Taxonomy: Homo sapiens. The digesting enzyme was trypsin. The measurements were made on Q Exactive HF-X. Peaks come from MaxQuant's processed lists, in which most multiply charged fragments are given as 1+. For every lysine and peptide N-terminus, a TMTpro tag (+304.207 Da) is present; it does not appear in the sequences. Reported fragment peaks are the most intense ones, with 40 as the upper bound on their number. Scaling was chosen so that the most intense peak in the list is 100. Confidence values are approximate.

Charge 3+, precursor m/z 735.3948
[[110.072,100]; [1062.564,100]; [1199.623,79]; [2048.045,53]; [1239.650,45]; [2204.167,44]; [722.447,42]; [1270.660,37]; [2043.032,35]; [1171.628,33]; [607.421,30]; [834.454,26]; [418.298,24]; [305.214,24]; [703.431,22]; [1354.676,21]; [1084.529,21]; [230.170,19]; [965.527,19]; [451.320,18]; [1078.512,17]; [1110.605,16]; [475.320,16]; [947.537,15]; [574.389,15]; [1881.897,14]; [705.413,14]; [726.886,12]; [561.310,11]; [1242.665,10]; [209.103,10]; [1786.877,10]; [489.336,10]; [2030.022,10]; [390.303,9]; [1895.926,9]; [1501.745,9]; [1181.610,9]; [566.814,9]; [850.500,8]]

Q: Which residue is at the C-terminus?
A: K, lysine.

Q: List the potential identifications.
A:
* LGVEFDETTADDRK - 0.99

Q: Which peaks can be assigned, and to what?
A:
451.32 y1
607.42 y2
722.45 y3
1110.61 y7
1239.65 y8
1354.68 y9
1501.75 y10
1786.88 y13
418.30 b1
475.32 b2
574.39 b3
703.43 b4
850.50 b5
965.53 b6
390.30 a1
2204.17 parent
305.21 tag ion

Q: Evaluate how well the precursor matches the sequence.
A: The m/z should be 735.3945 in theory, so the error is +0.4 ppm.

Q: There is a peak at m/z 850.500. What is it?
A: m/z 850.500 is identified as b5, representing the first 5 residues (LGVEF), charge 1+.

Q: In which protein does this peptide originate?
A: Fatty acid-binding protein, heart (FABP3, P05413), residues 67 to 80.